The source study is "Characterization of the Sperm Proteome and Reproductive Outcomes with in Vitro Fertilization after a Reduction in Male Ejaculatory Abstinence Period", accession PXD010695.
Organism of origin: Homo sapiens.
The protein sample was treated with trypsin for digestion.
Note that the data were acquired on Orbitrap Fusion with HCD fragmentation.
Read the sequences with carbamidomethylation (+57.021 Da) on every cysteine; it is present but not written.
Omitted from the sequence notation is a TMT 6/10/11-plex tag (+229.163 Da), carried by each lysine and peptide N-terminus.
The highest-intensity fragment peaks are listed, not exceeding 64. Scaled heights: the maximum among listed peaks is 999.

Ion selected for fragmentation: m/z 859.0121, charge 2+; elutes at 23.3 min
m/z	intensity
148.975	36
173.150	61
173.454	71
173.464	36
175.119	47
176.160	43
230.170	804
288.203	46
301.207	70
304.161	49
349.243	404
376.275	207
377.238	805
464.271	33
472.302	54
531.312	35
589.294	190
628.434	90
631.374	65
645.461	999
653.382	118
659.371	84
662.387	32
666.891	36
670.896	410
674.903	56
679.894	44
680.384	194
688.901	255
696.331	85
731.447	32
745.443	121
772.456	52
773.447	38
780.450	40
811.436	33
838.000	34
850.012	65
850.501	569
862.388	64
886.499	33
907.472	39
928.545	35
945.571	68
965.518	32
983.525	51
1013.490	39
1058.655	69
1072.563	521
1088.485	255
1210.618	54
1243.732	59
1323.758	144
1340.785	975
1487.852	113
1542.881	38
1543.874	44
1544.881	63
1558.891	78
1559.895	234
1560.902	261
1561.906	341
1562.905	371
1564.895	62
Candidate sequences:
* FPGQLNADLRK | 99%
Modifications: only the fixed ones | Calculated monoisotopic mass: 1716.0088 Da | Matched intensity: 61% | Cleavages seen: 8 of 10 | Measured neutral mass: 1716.010 Da | Order not shown by the fragments: A7-D8, L9-R10
Peak assignments:
230.170 → tag ion
349.243 → a(1)
376.275 → y(1)
377.238 → b(1)
531.312 → b(3)
628.434 → y(3)-NH3
631.374 → a(4)
645.461 → y(3)
659.371 → b(4)
662.387 → y(10)-NH3^2
670.896 → y(10)^2
772.456 → b(5)
850.012 → precursor-H2O^2
850.501 → precursor-NH3^2
886.499 → b(6)
928.545 → y(6)-NH3
945.571 → y(6)
1058.655 → y(7)
1072.563 → b(8)
1243.732 → y(9)
1340.785 → y(10)